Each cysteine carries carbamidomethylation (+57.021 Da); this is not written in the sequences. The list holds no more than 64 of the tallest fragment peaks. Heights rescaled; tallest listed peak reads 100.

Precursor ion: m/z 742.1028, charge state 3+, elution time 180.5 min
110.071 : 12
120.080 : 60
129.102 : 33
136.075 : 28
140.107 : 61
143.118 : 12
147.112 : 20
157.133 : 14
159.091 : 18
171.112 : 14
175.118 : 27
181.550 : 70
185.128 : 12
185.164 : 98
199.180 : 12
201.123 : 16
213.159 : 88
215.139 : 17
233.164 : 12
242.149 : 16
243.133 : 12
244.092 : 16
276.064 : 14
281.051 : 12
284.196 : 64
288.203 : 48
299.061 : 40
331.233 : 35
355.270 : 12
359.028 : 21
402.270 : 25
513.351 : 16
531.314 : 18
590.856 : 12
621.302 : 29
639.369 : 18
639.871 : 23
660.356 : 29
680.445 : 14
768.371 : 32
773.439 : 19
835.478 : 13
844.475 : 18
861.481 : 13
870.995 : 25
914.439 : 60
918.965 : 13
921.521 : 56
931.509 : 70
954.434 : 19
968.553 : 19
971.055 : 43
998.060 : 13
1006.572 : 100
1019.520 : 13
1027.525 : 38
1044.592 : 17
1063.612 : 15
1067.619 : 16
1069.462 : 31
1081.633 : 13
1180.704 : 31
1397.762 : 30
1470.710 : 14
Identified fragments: {"147.11": "y1", "331.23": "y2", "402.27": "y3", "531.31": "y4", "660.36": "y5", "773.44": "y6", "844.48": "y7", "931.51": "y8", "1044.59": "y9", "835.48": "y14++", "871.00": "y15++", "921.52": "y16++", "971.06": "y17++", "1006.57": "y18++", "213.16": "b2", "284.20": "b3", "1067.62": "b10", "1180.70": "b11", "590.86": "b11++", "129.10": "y1-H2O", "998.06": "y18-NH3++", "185.16": "a2", "143.12": "int AV-CO", "157.13": "int LA-CO", "171.11": "int AV", "185.13": "int LA", "201.12": "int VT", "215.14": "int LE-CO", "243.13": "int LE", "244.09": "int EN"}
Top hit: VLAVTAIRENLISALEEAK[Propionyl]K
Posterior probability: 90%
Modifications: propionylation on K19
Intensity explained: 52%
Cleavages seen: 15 of 19
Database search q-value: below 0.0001
From protein: Trifunctional purine biosynthetic protein adenosine-3 (GART, P22102)
Position in protein: 386-405
Order not fixed by the main ion series: V1-L2, I7-N10

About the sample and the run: The study covers Escherichia coli and Homo sapiens. Recorded for this sample: strain: A549; material: cells; treatment: no fixation; dose: 1 mM labeling reagent; time: 30 min labeling; medium: Ham's F-12K with 10% FBS. Peptides were produced with trypsin as the protease. Spectra were acquired by HCD fragmentation; the instrument was Orbitrap Eclipse.